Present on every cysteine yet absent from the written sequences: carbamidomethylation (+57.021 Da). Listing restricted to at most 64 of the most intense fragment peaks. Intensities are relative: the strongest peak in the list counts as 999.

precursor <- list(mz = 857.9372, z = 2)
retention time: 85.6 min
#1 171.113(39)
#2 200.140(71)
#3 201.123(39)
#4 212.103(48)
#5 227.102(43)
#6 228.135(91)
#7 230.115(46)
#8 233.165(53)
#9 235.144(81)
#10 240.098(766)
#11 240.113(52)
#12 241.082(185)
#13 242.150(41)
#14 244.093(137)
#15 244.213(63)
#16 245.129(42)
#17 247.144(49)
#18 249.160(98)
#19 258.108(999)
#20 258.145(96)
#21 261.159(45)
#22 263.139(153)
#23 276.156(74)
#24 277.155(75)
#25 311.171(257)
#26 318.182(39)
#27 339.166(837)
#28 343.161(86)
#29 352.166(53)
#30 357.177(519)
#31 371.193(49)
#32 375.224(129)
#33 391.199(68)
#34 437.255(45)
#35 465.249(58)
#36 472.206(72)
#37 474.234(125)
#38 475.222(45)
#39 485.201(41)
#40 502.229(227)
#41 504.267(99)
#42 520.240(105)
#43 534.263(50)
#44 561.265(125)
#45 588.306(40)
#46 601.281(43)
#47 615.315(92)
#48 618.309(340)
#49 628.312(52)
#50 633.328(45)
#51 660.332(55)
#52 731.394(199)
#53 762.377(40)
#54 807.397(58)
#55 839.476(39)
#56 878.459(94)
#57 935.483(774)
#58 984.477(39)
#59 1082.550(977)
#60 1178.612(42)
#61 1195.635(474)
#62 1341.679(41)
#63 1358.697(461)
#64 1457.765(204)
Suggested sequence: EQVYLFGFINEVEK (prob. 0.99)
Formula: C81H119N17O24; Calculated monoisotopic mass: 1713.8614 Da; Share of listed intensity explained: 87%; Bond coverage: 11 of 13; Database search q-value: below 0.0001; Source protein: Uncharacterized protein (EHI_013190, C4LX85); Position in protein: 317-330; Neutral mass: 1713.860 Da
Fragment annotation: b2 258.108 | y9 1082.550 | b3-H2O 339.166 | y8 935.483 | b2-H2O 240.098 | b3 357.177 | y10 1195.635 | y11 1358.697 | y5 618.309 | b4-H2O 502.229 | y12 1457.765 | y6 731.394 | b2-NH3 241.082 | internal VY 263.139 | internal NE 244.093 | y3 375.224 | b4 520.240 | y4 504.267 | internal YL-CO 249.160 | y2-H2O 258.145 | y7 878.459 | b5-H2O 615.315 | internal QV 228.135 | internal NEV 343.161 | internal VY-CO 235.144 | internal YL 277.155 | y2 276.156 | internal NEVE 472.206 | internal QV-CO 200.140 | internal QVY 391.199 | internal LFGF 465.249 | internal LF-CO 233.165 | internal FGF 352.166 | a2 230.115 | b5 633.328 | internal LF 261.159 | y5-NH3 601.281 | y10-NH3 1178.612 | y11-NH3 1341.679 | b6-H2O 762.377 | internal LFG 318.182 | b8 984.477

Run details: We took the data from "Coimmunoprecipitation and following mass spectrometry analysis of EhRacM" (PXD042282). In terms of species, the sample is from Entamoeba histolytica HM-1:IMSS. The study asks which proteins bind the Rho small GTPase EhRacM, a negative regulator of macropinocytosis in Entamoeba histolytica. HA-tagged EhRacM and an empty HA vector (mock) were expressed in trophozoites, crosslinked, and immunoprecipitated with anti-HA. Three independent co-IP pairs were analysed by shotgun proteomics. Peptides were generated by digestion with trypsin. Data were collected on Orbitrap Fusion Lumos.